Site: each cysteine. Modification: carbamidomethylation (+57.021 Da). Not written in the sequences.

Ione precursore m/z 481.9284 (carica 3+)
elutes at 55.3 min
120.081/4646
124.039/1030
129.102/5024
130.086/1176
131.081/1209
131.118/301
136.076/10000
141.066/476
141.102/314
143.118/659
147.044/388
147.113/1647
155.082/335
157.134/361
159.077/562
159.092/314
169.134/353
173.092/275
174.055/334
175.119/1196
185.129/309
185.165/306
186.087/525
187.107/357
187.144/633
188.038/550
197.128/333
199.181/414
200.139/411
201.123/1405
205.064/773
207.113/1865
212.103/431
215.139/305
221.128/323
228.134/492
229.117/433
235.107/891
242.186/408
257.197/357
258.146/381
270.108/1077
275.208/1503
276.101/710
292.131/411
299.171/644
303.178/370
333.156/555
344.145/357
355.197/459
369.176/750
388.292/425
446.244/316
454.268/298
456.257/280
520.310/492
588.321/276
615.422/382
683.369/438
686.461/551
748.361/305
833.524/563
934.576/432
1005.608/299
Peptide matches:
- YAGM(+15.99)ATFANLIKK (prob. 99%)
Modifications: oxidation on M4; Formula: C66H106N16O18S; Monoisotopic mass: 1442.7592 Da; Matched intensity: 65%; Bond coverage: 10 of 12; Taxon: Treponema denticola; Measured neutral mass: 1442.763 Da
Ions assigned:
120.081 F immonium
129.102 y1-18
130.086 y1-17
136.076 Y immonium
147.113 y1
155.082 int. AT-18
173.092 int. AT
186.087 int. AN
200.139 int. NL-28
205.064 int. GM(+15.99)
207.113 a2
228.134 int. NL
235.107 b2
242.186 int. IK
257.197 y2-18
275.208 y2
276.101 int. AGM(+15.99)
292.131 b3
299.171 int. ANL
333.156 int. FAN
388.292 y3
446.244 int. FANL
615.422 y5
686.461 y6
833.524 y7
934.576 y8
1005.608 y9

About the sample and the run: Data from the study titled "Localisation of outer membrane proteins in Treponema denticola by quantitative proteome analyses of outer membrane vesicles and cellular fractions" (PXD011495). The material is from Treponema denticola ATCC 35405. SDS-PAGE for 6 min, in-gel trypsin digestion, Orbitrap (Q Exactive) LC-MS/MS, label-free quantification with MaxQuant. Conditions of this sample: strain: ATCC 35405. Peptides were produced with trypsin as the protease. Instrument for these spectra: Q Exactive.